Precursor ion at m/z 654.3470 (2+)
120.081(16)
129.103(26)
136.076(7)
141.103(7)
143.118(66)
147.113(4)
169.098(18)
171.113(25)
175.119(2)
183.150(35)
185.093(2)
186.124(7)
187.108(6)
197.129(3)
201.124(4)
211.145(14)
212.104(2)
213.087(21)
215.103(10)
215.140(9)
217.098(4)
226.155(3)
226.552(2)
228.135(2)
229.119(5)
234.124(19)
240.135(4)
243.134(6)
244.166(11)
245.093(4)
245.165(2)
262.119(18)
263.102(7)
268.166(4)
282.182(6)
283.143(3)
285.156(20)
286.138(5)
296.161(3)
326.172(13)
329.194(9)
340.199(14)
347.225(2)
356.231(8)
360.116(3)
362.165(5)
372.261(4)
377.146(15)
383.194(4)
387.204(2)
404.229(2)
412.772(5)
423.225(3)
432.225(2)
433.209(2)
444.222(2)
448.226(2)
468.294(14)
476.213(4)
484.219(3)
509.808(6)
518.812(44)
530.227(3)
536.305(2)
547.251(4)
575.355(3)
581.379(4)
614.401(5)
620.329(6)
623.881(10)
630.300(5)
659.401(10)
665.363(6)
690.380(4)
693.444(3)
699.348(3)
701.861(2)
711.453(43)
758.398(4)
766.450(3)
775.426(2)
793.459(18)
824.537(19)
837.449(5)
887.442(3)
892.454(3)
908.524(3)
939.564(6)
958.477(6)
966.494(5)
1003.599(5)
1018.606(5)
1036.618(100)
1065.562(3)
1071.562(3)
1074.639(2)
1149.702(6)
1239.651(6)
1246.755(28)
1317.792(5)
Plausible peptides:
- ELVEFSLQTNK 90%
Chemical formula: C58H94N14O20; Error: +2.0 ppm; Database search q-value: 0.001; Taxon: Fervidobacterium pennivorans; Measured neutral mass: 1306.679 Da; Order taken from the database: E1-L2, S6-N10
Annotation:
147.113 y1
690.380 y6
837.449 y7
966.494 y8
1065.562 y9
243.134 b2
129.103 y1-H2O
215.140 a2
120.081 Imm-F

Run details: Origin (species): Fervidobacterium pennivorans DSM 9078. The sample: strain: DSM 9078; genome: CP003260. The digest was prepared with trypsin. Analysis was carried out on Orbitrap Exploris 480.